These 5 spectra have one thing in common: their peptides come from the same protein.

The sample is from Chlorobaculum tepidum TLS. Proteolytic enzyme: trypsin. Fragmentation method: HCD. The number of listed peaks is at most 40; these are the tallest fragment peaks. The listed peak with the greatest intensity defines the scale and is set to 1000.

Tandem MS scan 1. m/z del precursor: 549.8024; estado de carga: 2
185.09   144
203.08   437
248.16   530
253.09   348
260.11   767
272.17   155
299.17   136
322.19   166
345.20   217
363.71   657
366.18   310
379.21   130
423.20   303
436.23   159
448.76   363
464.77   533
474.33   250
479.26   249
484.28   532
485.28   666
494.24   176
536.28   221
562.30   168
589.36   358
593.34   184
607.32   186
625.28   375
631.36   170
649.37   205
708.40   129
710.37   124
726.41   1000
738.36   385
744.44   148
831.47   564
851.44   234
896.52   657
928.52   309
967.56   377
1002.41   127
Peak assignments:
248.16	y2 +TK
474.33	y4 +IL
589.36	y5 +D
726.41	y6 +H
363.71	y6++
896.52	y8 +GI
448.76	y8++
967.56	y9 +A
484.28	y9++
203.08	b2 +MA
260.11	b3 +G
625.28	b6 +IHD
738.36	b7 +I
851.44	b8 +L
708.40	y6-H2O
253.09	internal-HD
366.18	internal-IHD
379.21	internal-AGIH
423.20	internal-GIHD
479.26	internal-IHDI
Matches:
1) MAGIHDILTK: 99%

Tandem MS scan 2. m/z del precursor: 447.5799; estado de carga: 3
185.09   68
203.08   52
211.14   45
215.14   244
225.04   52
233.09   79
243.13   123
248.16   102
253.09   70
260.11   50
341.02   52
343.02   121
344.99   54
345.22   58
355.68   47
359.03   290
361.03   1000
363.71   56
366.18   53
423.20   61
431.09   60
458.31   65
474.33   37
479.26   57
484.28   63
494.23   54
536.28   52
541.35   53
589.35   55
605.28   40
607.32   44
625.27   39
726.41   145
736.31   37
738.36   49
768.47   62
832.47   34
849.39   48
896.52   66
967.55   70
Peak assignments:
248.16	y2 +TK
474.33	y4 +IL
589.35	y5 +D
726.41	y6 +H
363.71	y6++
896.52	y8 +GI
967.55	y9 +A
484.28	y9++
243.13	b2 +LE
849.39	b8-H2O
215.14	a2
260.11	internal-MAG
366.18	internal-IHD
423.20	internal-GIHD
479.26	internal-IHDI
Matches:
1) LEMAGIHDILTK: 99%

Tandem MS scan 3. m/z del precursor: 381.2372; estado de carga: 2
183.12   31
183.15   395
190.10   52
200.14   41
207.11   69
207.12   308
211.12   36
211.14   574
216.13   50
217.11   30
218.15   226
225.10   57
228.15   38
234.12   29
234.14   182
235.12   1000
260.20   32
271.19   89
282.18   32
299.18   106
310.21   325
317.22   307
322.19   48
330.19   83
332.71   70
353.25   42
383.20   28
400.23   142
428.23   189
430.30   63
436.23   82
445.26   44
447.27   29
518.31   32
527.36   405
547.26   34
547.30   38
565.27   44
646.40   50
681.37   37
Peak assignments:
218.15	y2 +AK
317.22	y3 +V
430.30	y4 +I
527.36	y5 +P
332.71	y6++ +H
235.12	b2 +PH
445.26	b4 +PI
200.14	y2-H2O
217.11	b2-H2O
299.18	b6-H2O++
207.12	a2
183.15	internal-PI-CO
211.14	internal-PI
310.21	internal-PIV
447.27	internal-HPIV
Matches:
1) PHPIVAK: 99%

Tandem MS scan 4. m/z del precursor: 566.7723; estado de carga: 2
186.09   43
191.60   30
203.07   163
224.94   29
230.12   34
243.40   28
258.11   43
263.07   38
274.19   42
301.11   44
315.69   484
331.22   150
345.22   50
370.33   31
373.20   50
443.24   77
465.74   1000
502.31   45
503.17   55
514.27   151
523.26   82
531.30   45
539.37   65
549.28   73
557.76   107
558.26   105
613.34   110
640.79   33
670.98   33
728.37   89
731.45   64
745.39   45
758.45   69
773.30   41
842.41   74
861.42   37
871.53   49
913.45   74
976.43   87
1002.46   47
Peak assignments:
331.22	y2 +RR
531.30	y4 +AE
315.69	y5++ +V
745.39	y6 +D
373.20	y6++
465.74	y8++ +AN
523.26	y9++ +D
203.07	b2 +SD
503.17	b5 +AND
443.24	y3-NH3
514.27	y4-NH3
613.34	y5-NH3
728.37	y6-NH3
842.41	y7-NH3
913.45	y8-NH3
557.76	precursor-H2O++
558.26	precursor-NH3++
186.09	internal-AN
301.11	internal-DAN
Matches:
1) SDANDVAERR: 99%

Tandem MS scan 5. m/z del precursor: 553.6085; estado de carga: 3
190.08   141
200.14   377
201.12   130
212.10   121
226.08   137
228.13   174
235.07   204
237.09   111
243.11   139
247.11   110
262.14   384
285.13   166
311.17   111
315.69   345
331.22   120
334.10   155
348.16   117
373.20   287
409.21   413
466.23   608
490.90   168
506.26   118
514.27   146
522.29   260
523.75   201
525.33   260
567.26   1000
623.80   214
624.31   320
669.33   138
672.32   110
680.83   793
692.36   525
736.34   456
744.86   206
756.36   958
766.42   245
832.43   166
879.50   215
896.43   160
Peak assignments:
331.22	y2 +RR
315.69	y5++ +VAE
373.20	y6++ +D
466.23	y8++ +AN(+0.98)
523.75	y9++ +D
567.26	y10++ +S
623.80	y11++ +I
680.83	y12++ +N
744.86	y13++ +Q
514.27	y4-NH3
672.32	y12-NH3++
736.34	y13-NH3++
200.14	internal-NI-CO
201.12	internal-IS
228.13	internal-NI
243.11	internal-QN
624.31	y11++ iso1
Matches:
1) GLQNISDAN(+0.98)DVAERR: 98%

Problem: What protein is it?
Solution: Small ribosomal subunit protein uS5 (rpsE, Q8KAI8).

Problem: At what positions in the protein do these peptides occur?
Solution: PHPIVAK (87-93), LEMAGIHDILTK (120-131), MAGIHDILTK (122-131), GLQNISDANDVAERR (148-162), SDANDVAERR (153-162).

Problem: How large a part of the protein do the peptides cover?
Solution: 20% of the sequence (34 out of 172 residues).